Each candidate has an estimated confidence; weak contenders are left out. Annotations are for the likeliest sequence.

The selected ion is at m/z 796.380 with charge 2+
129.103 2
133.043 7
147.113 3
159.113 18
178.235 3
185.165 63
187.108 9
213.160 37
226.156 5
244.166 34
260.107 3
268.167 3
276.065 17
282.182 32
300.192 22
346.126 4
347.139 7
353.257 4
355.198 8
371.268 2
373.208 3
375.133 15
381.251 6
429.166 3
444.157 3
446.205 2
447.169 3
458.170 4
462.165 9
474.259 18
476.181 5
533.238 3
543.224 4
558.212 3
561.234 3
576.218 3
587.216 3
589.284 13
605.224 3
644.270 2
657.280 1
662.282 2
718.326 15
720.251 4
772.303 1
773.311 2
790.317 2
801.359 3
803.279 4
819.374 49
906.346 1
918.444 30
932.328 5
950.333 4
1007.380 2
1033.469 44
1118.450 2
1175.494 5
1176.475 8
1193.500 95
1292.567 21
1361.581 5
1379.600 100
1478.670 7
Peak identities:
129.10 → y_1-H2O
133.04 → imm C(cam)
147.11 → y_1
159.11 → internal VS-CO
185.17 → a_2
187.11 → internal VS
213.16 → b_2
226.16 → y_2-H2O
244.17 → y_2
260.11 → internal VC[Carbamidomethyl]
276.07 → internal C[Carbamidomethyl]D
282.18 → b_3-H2O
300.19 → b_3
346.13 → internal TED
347.14 → internal SVC[Carbamidomethyl]
355.20 → y_3-H2O
373.21 → y_3
375.13 → internal VC[Carbamidomethyl]D
381.25 → b_4-H2O
446.21 → internal VSVC[Carbamidomethyl]
447.17 → internal TEDT
462.17 → internal SVC[Carbamidomethyl]D
474.26 → y_4
476.18 → internal C[Carbamidomethyl]DVT
589.28 → y_5
718.33 → y_6
801.36 → y_7-H2O
819.37 → y_7
918.44 → y_8
1033.47 → y_9
1175.49 → y_10-H2O
1176.48 → y_10-NH3
1193.50 → y_10
1292.57 → y_11
1361.58 → y_12-H2O
1379.60 → y_12
1478.67 → y_13
First choice: IVSVC[Carbamidomethyl]DVTEDTEPK
Match confidence: 0.99
Molecular formula: C66H110N16O27S
Explained intensity: 91%
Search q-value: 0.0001
Protein match: Methylosome protein 50-like (LOC113504424, A0A7E5WP55)
Residues: 280-293
Taxon: Trichoplusia ni
Observed mass: 1590.745 Da
Order not fixed by the main ion series: none

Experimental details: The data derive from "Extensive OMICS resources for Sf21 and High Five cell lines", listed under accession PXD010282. Species in the dataset: Spodoptera frugiperda and Trichoplusia ni. Sample details: strain: High Five; material: cells; extract: tryptic peptides, high pH reversed-phase prefractionated; method: MaxQuant Andromeda peak list, HCD FTMS. Digestion enzyme: trypsin. Note that fragments of known charge are reported as if singly charged.